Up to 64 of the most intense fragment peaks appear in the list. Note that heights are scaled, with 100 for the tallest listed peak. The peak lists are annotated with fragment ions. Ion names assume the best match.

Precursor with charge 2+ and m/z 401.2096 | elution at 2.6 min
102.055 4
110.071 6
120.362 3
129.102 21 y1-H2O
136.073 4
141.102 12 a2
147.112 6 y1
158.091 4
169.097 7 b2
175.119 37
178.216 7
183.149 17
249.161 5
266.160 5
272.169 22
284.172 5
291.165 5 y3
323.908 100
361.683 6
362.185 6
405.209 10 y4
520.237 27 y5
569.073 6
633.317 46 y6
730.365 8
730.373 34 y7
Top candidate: APIDNGSK 99%
Modified residues: none
Theoretical neutral mass: 800.4028 Da
Precursor mass error: +2.3 ppm
Intensity explained: 41%
Bond coverage: 6 of 7
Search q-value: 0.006
Observed mass: 800.405 Da
Order not shown by the fragments: G6-S7

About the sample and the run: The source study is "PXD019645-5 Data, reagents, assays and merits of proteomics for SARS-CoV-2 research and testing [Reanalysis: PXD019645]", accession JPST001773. The protease used was trypsin. The instrument was Orbitrap Fusion Lumos.